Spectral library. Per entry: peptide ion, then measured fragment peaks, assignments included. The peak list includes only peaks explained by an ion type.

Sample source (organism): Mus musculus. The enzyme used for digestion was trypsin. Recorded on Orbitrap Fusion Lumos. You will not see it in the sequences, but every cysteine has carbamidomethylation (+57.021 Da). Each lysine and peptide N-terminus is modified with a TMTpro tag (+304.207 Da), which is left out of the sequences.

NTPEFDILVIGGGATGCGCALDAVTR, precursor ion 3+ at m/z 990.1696
[120.081,15] (imm F) | [175.120,10] (y1) | [227.106,5] (internal-PE) | [259.145,3] (y2-NH3) | [263.103,12] (internal-FD) | [276.168,12] (y2) | [364.701,3] (y7-NH3++) | [375.236,4] (y3) | [419.260,7] (b1) | [446.273,27] (y4) |
[489.202,19] (internal-PEFD) | [492.312,6] (a2) | [502.300,4] (b2-H2O) | [520.307,43] (b2) | [561.295,17] (y5) | [674.391,3] (y6) | [745.414,7] (y7) | [746.405,42] (b4) | [893.473,6] (b5) | [962.481,11] (y9) |
[1008.501,100] (b6) | [1121.589,26] (b7) | [1179.538,15] (y11) | [1234.670,11] (b8) | [1280.582,12] (y12) | [1333.747,4] (b9) | [1408.651,5] (y14) | [1522.673,13] (y16)
Estimated confidence: 0.99